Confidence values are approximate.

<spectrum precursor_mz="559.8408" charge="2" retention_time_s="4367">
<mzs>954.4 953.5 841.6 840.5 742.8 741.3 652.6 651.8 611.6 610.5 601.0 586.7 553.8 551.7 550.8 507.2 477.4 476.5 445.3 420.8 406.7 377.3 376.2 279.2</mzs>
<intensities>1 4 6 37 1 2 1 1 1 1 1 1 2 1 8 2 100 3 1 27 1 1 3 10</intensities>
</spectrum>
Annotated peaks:
279.2	y2 +IF
741.3	b5
840.5	b6 +V
953.5	b7 +I
550.8	precursor-H2O^2
841.6	b6+i
954.4	b7+i
Proposed sequence: [TMT6plex]-AVLNNVIF
Confidence: favoured
Measured neutral mass: 1117.667 Da

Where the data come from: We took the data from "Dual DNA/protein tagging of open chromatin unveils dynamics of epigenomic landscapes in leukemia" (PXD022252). The sample is from Homo sapiens. The study introduces iDAPT, a combined transposase/peroxidase method that tags DNA and proteins at accessible chromatin, and uses iDAPT-MS to identify proteins bound to open chromatin. It was applied to human leukemia cell lines, including granulocytic differentiation of acute promyelocytic leukemia cells. Conditions are multiplexed by TMT labelling within each run. Recorded for this sample: material: nuclear lysate; extract: streptavidin enrichment of biotin-tagged chromatin proteins. Digest: trypsin. MS instrument: LTQ Orbitrap | fragmentation: CID. Fragment m/z values are accurate only to about 0.5.